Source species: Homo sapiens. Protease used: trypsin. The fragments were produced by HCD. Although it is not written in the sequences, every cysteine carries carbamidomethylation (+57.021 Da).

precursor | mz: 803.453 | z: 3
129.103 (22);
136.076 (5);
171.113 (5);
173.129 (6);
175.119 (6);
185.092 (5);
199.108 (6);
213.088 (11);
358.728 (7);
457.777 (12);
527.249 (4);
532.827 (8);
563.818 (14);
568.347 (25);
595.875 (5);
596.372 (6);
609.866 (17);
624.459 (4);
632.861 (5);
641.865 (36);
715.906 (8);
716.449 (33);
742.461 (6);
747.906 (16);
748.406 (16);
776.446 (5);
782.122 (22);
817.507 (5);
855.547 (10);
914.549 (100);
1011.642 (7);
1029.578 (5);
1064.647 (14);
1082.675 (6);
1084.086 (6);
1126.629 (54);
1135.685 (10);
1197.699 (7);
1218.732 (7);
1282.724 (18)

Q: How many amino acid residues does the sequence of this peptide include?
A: It contains 21 residues.

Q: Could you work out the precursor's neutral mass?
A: Mass (neutral) 2407.337 Da, computed as (m/z − 1.00728) × 3.

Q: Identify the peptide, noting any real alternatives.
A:
* KLLLREPVDAM[Oxidation]PDPTPFLLAR: 99%

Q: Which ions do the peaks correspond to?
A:
914.549  y8
1126.629  y10
641.865  b11++
716.449  y6
568.347  b10++
782.122  prec-CH4SO+++
1282.724  b11
748.406  b13++ 13C
747.906  b13++
1064.647  b9
563.818  y10++
457.777  y8++
213.088  internal PD
1135.685  b10
532.827  b9++
1218.732  b11-CH4SO
358.728  y6++
175.119  y1
1084.086  y19++
199.108  internal PT
1029.578  y9
632.861  b11-H2O++
171.113  internal PT-CO
185.092  internal PD-CO
624.459  b5

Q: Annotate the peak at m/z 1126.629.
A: For m/z 1126.629, the assignment is y10: the last 10 residues (PDPTPFLLAR), charge 1+.

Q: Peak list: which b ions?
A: b5, b9, b10, b11 and b13.

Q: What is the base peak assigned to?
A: Peak at m/z 914.549, assigned y8: the last 8 residues (PTPFLLAR), charge 1+.

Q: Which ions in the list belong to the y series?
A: y1, y6, y8, y9, y10 and y19.